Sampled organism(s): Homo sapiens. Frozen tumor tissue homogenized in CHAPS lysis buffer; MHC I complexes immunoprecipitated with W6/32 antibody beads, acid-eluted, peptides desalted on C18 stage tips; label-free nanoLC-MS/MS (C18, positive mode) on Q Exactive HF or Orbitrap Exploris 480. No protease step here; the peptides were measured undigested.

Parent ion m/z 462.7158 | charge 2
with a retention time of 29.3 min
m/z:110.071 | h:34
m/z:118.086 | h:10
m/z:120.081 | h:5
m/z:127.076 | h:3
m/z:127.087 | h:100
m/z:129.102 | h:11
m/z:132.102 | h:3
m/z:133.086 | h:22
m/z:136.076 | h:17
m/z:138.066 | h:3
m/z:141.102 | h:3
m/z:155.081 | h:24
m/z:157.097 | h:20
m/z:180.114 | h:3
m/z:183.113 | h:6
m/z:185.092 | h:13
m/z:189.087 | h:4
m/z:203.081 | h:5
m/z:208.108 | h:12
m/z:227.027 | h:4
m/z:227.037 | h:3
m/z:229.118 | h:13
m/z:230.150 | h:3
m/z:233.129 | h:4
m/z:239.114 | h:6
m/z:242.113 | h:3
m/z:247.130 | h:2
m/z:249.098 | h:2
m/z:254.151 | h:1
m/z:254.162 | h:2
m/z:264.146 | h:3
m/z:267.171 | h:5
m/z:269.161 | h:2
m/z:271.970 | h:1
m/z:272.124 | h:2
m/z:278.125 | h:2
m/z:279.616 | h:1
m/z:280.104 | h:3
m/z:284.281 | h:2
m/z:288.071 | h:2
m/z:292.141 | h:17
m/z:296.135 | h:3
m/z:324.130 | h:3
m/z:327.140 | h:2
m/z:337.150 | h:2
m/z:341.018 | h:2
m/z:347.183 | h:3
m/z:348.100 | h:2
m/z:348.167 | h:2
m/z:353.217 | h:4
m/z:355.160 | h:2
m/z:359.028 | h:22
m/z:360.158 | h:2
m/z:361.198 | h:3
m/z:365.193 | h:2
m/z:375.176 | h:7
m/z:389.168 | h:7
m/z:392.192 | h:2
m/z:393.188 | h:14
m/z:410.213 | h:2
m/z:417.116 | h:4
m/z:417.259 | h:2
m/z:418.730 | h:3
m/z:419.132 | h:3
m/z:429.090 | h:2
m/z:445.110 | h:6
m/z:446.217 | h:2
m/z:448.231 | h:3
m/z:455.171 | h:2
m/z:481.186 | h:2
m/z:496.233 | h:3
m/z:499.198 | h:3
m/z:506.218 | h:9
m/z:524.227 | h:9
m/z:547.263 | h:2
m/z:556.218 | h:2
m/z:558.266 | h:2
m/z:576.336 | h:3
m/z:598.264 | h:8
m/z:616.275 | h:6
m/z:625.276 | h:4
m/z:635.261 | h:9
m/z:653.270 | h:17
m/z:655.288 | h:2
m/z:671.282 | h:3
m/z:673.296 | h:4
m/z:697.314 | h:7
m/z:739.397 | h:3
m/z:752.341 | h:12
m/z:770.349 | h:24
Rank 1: GPPGHTMEV (almost certain, 99%)
Error: -0.1 ppm | Bonds covered: 7 of 8
Marked peaks:
  110.071 immonium H
  118.086 y1
  127.087 a2
  155.081 b2
  229.118 y2-H2O
  247.130 y2
  278.125 internal GHT-H2O
  292.141 internal PGH
  296.135 internal GHT
  337.150 y6^2
  360.158 y3-H2O
  393.188 internal PGHT
  446.217 b5
  499.198 internal HTME
  524.227 internal PGHTM
  547.263 b6
  598.264 y5-H2O
  616.275 y5
  653.270 internal PGHTME
  655.288 y6-H2O
  673.296 y6
  752.341 y7-H2O
  770.349 y7